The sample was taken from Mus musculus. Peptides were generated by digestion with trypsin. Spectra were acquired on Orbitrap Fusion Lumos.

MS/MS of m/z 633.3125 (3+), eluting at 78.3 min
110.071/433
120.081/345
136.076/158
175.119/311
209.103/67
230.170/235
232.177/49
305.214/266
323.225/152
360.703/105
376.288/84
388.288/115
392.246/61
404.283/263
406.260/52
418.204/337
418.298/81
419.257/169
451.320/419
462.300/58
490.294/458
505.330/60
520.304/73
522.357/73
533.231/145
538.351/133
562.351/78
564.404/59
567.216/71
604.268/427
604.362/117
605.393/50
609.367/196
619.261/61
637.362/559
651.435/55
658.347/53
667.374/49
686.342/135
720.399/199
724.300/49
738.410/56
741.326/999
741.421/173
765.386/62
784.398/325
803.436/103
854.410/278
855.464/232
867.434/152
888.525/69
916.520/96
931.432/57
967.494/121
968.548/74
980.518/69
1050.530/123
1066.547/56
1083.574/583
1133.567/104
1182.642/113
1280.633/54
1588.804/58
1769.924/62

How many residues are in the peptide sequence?
13 residues.

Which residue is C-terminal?
Arginine (R).

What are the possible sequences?
  (tmtpro)-NAFM(ox)M(ox)LIHADQDR (99%)

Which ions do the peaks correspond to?
110.071 = immonium H, 120.081 = immonium F, 175.119 = y1, 209.103 = internal HA, 305.214 = tag ion, 418.204 = y3, 419.257 = b1, 462.300 = a2, 490.294 = b2, 533.231 = y4, 604.268 = y5, 609.367 = a3, 637.362 = b3, 720.399 = b4-CH4SO, 724.300 = y6-NH3, 741.326 = y6, 784.398 = b4, 854.410 = y7, 867.434 = b5-CH4SO, 931.432 = b5, 967.494 = y8, 980.518 = b6-CH4SO, 1050.530 = y9-CH4SO

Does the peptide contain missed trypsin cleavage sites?
No missed sites.

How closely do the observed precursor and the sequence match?
With a calculated m/z of 633.3122, the error comes to +0.5 ppm.

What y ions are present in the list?
y1, y3, y4, y5, y6, y7 and y8.